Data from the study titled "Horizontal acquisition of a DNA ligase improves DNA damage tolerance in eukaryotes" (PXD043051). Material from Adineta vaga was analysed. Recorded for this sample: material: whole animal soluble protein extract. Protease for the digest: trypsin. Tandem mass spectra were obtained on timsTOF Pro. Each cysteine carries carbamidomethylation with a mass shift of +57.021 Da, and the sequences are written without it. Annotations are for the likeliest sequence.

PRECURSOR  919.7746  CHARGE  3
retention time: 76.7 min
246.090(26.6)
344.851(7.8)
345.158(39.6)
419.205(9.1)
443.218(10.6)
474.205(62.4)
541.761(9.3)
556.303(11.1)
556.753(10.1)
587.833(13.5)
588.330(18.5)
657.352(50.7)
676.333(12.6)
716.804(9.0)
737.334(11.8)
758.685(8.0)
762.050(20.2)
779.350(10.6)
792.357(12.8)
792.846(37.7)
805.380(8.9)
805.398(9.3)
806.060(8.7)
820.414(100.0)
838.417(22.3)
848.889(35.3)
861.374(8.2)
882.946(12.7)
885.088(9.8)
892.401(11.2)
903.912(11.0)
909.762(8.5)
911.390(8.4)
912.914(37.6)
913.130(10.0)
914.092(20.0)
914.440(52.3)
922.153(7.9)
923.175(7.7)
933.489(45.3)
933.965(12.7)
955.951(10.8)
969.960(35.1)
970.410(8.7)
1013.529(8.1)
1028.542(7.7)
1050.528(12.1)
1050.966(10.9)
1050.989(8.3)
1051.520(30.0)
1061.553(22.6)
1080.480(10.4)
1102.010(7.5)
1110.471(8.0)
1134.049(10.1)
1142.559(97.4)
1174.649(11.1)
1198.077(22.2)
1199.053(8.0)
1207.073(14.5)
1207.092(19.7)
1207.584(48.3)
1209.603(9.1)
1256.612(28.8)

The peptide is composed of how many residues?
Residue count: 23.

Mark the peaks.
  443.218 y3
  556.303 y4
  657.352 y5
  820.414 y6
  933.489 y7
  1061.553 y8
  1174.649 y9
  587.833 y9^2+
  882.946 y14^2+
  1050.528 y17^2+
  1142.559 y19^2+
  1207.092 y20^2+
  1256.612 y21^2+
  246.090 b2
  345.158 b3
  474.205 b4
  892.401 b8
  792.357 b14^2+
  848.889 b15^2+
  912.914 b16^2+
  1050.989 b18^2+
  1134.049 y19-17^2+
  1198.077 y20-18^2+
  737.334 b7-18
  903.912 b16-18^2+
  914.092 parent-17^3+
  419.205 int(PSPH)
  588.330 y9^2+ isotope
  1207.584 y20^2+ isotope

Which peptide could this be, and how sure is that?
1) NMVEPSPHTFDEAQLQIYTLMHR (99%)

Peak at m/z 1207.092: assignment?
Ion y20^2+ is the peak at m/z 1207.092: the last 20 residues (EPSPHTFDEAQLQIYTLMHR), charge 2+.

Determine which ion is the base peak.
The peak at m/z 820.414 belongs to y6, i.e. the last 6 residues (YTLMHR), charge 1+.

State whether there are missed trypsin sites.
No missed sites.